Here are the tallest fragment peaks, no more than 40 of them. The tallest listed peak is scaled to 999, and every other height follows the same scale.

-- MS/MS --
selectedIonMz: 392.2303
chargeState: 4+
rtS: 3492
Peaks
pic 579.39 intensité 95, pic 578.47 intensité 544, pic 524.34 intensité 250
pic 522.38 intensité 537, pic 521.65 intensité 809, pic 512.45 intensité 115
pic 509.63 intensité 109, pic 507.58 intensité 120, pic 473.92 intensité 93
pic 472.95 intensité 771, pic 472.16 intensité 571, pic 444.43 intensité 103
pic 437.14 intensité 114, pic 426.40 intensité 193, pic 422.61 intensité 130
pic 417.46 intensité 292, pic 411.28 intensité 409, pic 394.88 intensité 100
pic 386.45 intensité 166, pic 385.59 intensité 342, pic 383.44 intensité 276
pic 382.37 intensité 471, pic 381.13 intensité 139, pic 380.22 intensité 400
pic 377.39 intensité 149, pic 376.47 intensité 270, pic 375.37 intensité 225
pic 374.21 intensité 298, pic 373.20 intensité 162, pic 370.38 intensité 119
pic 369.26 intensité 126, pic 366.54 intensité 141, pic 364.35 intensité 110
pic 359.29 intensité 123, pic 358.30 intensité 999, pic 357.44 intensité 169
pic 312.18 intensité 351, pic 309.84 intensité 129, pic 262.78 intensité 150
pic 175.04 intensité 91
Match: [+229.1629]-VRDN[+0.9840]EVVLVHR, probability 95%
Mods: a TMT 6/10/11-plex tag on the N-terminus and deamidation on N4; Elemental formula: C65[13C]4H117N20[15N]O20; Precursor error: +2.1 ppm; Intensity explained: 39%; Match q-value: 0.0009; Protein's organism: Synechococcus elongatus; Residues whose order the peaks leave open: V1-N4, E5-V6
Peak identities:
b4^2	358.30
b7^2	521.65
b6^2	472.16
b8^2	578.47
y3	411.28
y2	312.18
y4	524.34
y7^2	426.40
y1	175.04

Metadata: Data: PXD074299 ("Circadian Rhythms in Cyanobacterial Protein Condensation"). This one is from Synechococcus elongatus PCC 7942 = FACHB-805. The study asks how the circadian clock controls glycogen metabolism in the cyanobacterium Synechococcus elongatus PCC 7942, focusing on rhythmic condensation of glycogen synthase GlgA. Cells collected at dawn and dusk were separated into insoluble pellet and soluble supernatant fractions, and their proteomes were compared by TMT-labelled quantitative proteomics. Sample details: strain: PCC 7942; time: dawn; extract: soluble supernatant fraction. Proteolysis: trypsin. Instrument = Orbitrap Fusion Lumos; fragmentation = CID. Fragments were measured at unit resolution, so match them within 0.5 m/z.